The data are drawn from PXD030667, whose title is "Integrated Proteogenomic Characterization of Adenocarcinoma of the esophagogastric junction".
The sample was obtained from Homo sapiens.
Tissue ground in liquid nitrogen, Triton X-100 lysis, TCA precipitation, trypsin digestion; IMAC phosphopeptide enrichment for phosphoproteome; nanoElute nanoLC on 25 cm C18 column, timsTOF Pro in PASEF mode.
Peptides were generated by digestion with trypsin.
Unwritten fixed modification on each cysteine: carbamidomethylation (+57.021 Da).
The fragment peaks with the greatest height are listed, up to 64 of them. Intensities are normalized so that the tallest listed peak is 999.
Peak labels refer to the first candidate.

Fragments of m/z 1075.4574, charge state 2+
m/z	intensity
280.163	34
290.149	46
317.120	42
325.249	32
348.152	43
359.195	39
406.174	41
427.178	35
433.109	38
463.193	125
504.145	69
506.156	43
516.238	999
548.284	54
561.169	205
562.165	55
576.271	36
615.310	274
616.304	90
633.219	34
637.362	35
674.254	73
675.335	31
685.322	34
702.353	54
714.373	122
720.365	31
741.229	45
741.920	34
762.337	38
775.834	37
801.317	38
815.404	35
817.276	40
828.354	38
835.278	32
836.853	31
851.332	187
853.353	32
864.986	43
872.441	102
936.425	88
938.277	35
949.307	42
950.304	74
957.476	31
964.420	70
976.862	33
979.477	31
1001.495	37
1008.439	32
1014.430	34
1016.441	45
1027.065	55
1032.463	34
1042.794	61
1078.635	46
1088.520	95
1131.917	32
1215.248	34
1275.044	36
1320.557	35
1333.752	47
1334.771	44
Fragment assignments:
  290.15 y2 +DR
  516.24 y4 +PE
  615.31 y5 +V
  714.37 y6 +V
  872.44 y8 +GT
  1001.50 y9 +E
  1088.52 y10 +S
  433.11 b4
  504.15 b5 +A
  561.17 b6 +G
  674.25 b7 +L
  949.31 b9 +CD
  406.17 b5-H3PO4
  463.19 b6-H3PO4
  576.27 b7-H3PO4
  851.33 b9-H3PO4
  964.42 b10-H3PO4
Possible peptides:
1) [Gln->pyro-Glu]-QPS[Phospho]GAGLCDISEGTVVPEDR 0.99
Mass error: -1.5 ppm | Matched intensity: 57% | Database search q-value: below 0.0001